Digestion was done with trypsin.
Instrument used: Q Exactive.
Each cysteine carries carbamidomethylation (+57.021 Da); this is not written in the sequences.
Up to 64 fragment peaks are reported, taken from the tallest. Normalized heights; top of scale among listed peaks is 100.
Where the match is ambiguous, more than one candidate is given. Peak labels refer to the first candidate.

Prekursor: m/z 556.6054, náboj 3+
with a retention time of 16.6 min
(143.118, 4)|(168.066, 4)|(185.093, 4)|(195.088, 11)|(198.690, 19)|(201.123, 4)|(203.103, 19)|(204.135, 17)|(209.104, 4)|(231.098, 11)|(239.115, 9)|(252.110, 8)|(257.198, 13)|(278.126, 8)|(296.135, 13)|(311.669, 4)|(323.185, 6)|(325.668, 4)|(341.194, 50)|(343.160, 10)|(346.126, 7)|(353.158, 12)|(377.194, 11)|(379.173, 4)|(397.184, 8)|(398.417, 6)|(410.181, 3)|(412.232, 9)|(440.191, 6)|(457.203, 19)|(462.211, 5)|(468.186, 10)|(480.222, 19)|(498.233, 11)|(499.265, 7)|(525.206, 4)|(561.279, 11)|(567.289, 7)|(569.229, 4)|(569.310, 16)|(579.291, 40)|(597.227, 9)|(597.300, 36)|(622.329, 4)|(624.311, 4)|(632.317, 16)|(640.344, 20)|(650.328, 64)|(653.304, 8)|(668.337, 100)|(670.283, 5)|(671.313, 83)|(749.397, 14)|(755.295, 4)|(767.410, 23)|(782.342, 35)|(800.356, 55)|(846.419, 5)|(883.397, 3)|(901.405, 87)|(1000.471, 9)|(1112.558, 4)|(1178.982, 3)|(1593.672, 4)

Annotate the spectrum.
668.337: b7, 901.405: y9, 671.313: y7, 650.328: b7-H2O, 800.356: y8, 341.194: y3, 579.291: b6-H2O, 597.300: b6, 782.342: y8-H2O, 767.410: b8, 640.344: a7, 480.222: b5-H2O, 203.103: int TT, 204.135: y2, 569.310: a6, 749.397: b8-H2O, 296.135: b3, 353.158: int GSAH, 231.098: int TE, 195.088: int GH, 498.233: b5, 1000.471: y10, 412.232: y4, 239.115: int HT, 397.184: b4, 653.304: y7-H2O, 278.126: b3-H2O, 346.126: int TED, 499.265: y5, 323.185: y3-H2O, 325.668: b7-H2O++, 185.093: int TT-H2O, 201.123: int TV, 379.173: b4-H2O, 209.104: int AH, 883.397: y9-H2O

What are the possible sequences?
TGHTTVAVTEDGSAHGK (very strong)

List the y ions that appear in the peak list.
y2, y3, y4, y5, y7, y8, y9 and y10.

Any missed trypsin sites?
Missed cleavages: none.